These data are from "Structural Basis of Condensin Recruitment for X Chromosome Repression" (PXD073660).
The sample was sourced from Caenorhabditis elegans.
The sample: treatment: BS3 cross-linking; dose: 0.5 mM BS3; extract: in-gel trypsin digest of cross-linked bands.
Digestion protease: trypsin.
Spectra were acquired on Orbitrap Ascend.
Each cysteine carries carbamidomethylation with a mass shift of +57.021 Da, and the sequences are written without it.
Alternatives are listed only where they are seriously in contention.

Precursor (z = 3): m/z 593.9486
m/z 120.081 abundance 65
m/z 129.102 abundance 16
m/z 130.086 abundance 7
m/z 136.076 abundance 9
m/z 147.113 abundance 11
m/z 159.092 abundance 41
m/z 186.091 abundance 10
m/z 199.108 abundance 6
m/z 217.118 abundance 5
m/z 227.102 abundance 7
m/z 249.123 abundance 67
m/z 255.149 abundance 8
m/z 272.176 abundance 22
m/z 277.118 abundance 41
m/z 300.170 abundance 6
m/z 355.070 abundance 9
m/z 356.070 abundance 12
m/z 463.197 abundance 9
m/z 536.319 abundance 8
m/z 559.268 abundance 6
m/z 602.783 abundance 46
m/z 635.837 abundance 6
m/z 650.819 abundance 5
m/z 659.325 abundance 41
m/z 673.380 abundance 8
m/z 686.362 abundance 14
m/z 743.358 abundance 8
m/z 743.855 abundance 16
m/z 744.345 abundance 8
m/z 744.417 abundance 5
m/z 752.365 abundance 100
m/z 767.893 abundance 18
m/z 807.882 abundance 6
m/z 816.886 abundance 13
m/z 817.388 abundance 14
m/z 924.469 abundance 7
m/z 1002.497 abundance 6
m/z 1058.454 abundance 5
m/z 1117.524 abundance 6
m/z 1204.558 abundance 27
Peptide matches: {"FEWLSDEEAHFNKK": "near certain, 99%"}
Formula: C82H114N20O25
Calculated monoisotopic mass: 1778.8264 Da
Precursor error: -1.4 ppm
Share of listed intensity explained: 82%
Protein match: Mitotic chromosome and X-chromosome-associated protein mix-1 (mix-1, Q09591)
Observed mass: 1778.824 Da
Order not fixed by the main ion series: F11-K13
Ion assignments: 120.08 imm F, 129.10 y1-H2O+, 130.09 y1-NH3+, 147.11 y1+, 159.09 imm W, 249.12 a2+, 272.18 int. WL-CO, 277.12 b2+, 300.17 int. WL, 463.20 b3+, 536.32 y4+, 559.27 y9++, 602.78 y10++, 659.33 y11++, 673.38 y5+, 743.36 y12-H2O++, 743.86 y12-NH3++, 744.42 y6+, 752.37 y12++, 807.88 y13-H2O++, 816.89 y13++, 817.39 y13++ 13C, 1002.50 y8+, 1117.52 y9+, 1204.56 y10+